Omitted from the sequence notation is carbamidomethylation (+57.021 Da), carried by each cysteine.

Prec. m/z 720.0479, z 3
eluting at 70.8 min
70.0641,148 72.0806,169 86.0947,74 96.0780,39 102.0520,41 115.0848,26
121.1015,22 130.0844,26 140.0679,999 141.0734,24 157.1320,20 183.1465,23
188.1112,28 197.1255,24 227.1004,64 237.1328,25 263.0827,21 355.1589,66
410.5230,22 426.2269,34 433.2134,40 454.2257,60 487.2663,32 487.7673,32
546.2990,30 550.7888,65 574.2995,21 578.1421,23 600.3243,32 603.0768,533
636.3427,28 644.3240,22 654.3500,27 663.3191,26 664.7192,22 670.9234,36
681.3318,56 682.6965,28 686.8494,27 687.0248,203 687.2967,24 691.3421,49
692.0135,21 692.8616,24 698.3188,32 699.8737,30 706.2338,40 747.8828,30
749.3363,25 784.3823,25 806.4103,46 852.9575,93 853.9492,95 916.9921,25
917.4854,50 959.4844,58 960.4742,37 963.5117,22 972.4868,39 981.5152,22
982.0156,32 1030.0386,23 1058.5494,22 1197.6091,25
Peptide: VPEGAPIIGEHVANIDLGSGGR (prob. 99%)
Mods: none; Calculated monoisotopic mass: 2157.1178 Da; Share of listed intensity explained: 33%; Bond coverage: 12 of 21; From protein: Potassium transporter Trk (trkA, I3R612); Location: 152-173; Organism: Haloferax mediterranei; Observed mass: 2157.122 Da; Order not shown by the fragments: G4-A5, P6-I7, G9-E10, A13-N14, I15-D16, G18-R22
Peak annotations: imm. P at 70.0641 | imm. V at 72.0806 | imm. L/I at 86.0947 | b2 at 197.1255 | internal-PEGA at 355.1589 | y5 at 433.2134 | b5 at 454.2257 | y6 at 546.2990 | b11++ at 550.7888 | b12++ at 600.3243 | y21+++ at 687.0248 | y14++ at 691.3421 | b14++ at 692.8616 | y15++ at 747.8828 | y17++ at 852.9575 | y19++ at 916.9921 | y10 at 959.4844 | b10 at 963.5117 | y20-H2O++ at 972.4868 | y20++ at 981.5152 | y20++ M+1 at 982.0156 | y21++ at 1030.0386 | y11 at 1058.5494

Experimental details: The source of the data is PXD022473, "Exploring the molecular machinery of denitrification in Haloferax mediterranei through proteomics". Material from Haloferax mediterranei ATCC 33500 was analysed. Membrane pellet solubilised with Triton X-100, enriched by DEAE-Sepharose then Q-Sepharose; TCA precipitation, reduction, alkylation, trypsin in-solution digestion, C18 desalting; Agilent 1290 LC with AdvanceBio peptide mapping column, 6550 QTOF, positive ESI, Auto MS/MS top 20. Sample conditions: strain: R-4 (ATCC 33500); material: membrane fraction (detergent micelles); genotype: wild type; treatment: anaerobic with 50 mM nitrate (denitrifying); time: 6 days anaerobic incubation; medium: 20% salt water with 0.5% yeast extract; extract: Triton X-100 solubilised membrane proteins; method: reversed-phase peptide LC, positive ESI QTOF, Auto MS/MS. The digest was prepared with trypsin. Fragmentation method: CID.